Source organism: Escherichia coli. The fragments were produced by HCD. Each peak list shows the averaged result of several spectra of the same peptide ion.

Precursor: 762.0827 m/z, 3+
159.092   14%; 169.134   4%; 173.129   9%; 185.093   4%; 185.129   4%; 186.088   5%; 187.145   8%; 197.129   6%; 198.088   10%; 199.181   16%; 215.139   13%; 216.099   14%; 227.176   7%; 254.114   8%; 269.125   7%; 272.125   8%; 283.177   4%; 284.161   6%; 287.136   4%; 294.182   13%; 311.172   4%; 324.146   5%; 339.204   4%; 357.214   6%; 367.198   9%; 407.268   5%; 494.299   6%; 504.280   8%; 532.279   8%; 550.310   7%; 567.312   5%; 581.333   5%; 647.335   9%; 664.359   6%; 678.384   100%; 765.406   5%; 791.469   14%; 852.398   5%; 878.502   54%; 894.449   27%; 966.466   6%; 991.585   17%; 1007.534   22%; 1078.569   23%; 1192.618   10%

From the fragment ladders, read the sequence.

Neutral precursor mass: 2283.226 Da, from m/z 762.0827 at charge 3+.

Take water plus a proton (19.018) as the start and read the y series from the C-terminus:
y2 294.182: +275.164 = a gap that could be F + K
y3 407.268: +113.086 = L/I
y4 494.299: +87.031 = S
y5 581.333: +87.034 = S
y6 678.384: +97.051 = P
y7 791.469: +113.085 = L/I
y8 878.502: +87.033 = S
y9 991.585: +113.083 = L/I
Spacing between the final y ion and MH+: 1292.65 = a gap that this step does not resolve

b fragments, read from the N-terminus, starting with one proton (1.007):
b2 227.176: +226.169 = a gap consistent with L/I + L/I
b4 550.310: +323.134 = a gap that could be H + W
b5 664.359: +114.049 = N
b6 765.406: +101.047 = T
b7 894.449: +129.043 = E
b8 1007.534: +113.085 = L/I
b9 1078.569: +71.035 = A
b10 1192.618: +114.049 = N

Between the cleavages of b 1192.618 and y 991.585, by the precursor mass: 101.04 = T

So far the sequence reads <gap 226.169><gap 323.134>NTELANTLSLPSSL<gap 275.164>, with masses in place of the unread parts. Read L as L or I.

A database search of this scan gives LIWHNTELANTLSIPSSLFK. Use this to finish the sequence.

LI weighs 226.168, for the gap of 226.169.
WH weighs 323.138, for the gap of 323.134.
FK weighs 275.163, for the gap of 275.164.
Whole peptide: calculated 2283.226 Da, measured 2283.226.

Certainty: firm, 99%
Fragment annotation:
mz,ion
294.18,y2+
407.27,y3+
494.30,y4+
581.33,y5+
678.38,y6+
791.47,y7+
878.50,y8+
991.59,y9+
227.18,b2+
550.31,b4+
664.36,b5+
765.41,b6+
894.45,b7+
1007.53,b8+
1078.57,b9+
1192.62,b10+
647.34,b11++
199.18,a2+
185.09,internal-PS
185.13,internal-LA
186.09,internal-AN
187.15,internal-TL-CO
197.13,internal-TL-H2O
198.09,internal-NT-H2O
215.14,internal-TL
216.10,internal-NT
254.11,internal-PSS-H2O
269.13,internal-ANT-H2O
272.13,internal-PSS
287.14,internal-ANT
324.15,internal-WH
532.28,internal-PSSLF
159.09,imm(W)